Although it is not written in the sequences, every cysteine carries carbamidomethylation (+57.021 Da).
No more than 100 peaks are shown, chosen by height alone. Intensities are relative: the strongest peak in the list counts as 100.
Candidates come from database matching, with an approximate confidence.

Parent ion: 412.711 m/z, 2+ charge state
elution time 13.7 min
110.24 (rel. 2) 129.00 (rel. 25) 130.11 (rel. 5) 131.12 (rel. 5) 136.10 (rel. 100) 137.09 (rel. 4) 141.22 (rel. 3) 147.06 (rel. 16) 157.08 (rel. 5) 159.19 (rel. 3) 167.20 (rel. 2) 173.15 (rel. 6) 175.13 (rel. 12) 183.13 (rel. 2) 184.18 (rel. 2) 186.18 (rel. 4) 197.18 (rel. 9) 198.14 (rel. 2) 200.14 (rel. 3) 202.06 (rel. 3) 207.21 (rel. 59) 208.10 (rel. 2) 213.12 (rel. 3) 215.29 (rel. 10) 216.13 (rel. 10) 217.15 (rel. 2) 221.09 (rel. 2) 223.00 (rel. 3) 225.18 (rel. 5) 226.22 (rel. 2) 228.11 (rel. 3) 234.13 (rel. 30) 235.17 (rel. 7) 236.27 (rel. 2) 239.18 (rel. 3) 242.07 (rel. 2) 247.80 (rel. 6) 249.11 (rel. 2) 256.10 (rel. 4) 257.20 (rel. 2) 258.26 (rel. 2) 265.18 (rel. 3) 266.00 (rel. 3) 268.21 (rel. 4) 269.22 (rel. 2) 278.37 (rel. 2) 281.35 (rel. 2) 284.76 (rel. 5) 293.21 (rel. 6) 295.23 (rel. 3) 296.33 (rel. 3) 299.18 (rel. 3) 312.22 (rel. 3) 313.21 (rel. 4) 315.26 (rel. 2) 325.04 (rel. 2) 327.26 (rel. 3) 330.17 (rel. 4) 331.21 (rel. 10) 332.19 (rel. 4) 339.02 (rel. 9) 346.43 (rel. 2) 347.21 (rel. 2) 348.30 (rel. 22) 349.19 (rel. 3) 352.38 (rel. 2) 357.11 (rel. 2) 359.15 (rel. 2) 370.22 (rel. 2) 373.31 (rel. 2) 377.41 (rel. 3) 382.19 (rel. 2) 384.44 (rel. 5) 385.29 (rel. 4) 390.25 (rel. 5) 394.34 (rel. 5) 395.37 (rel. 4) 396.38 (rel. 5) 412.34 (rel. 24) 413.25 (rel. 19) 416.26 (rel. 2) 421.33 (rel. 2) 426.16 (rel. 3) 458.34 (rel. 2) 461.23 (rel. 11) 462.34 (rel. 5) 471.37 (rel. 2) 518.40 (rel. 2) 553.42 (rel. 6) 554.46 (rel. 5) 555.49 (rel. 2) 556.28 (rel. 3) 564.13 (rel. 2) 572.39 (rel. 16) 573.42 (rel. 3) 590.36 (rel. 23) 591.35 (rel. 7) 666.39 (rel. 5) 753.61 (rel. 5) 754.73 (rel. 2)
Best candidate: AYEINSK
Posterior probability: 99%
Mods: none | Theoretical neutral mass: 823.4076 Da | Matched intensity: 48% | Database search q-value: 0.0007 | Source protein: Flagellar basal-body rod protein FlgG (flgG, P57424) | Measured neutral mass: 823.407 Da | Order not fixed by the main ion series: A1-Y2
Assignments: 129.00 -> y1-H2O+ | 136.10 -> imm(Y) | 147.06 -> y1+ | 207.21 -> a2+ | 234.13 -> y2+ | 331.21 -> y3-NH3+ | 348.30 -> y3+ | 461.23 -> y4+ | 462.34 -> y4+ 13C | 572.39 -> y5-H2O+ | 573.42 -> y5-H2O+ 13C | 590.36 -> y5+

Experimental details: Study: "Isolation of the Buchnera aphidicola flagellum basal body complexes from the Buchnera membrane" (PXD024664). The material is from Buchnera aphidicola str. APS (Acyrthosiphon pisum). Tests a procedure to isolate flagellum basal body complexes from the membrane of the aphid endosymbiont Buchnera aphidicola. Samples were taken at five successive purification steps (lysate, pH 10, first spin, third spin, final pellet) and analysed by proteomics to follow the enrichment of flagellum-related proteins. The proteins had been digested by trypsin. Measured on Orbitrap Fusion. Fragment m/z values are accurate only to about 0.5.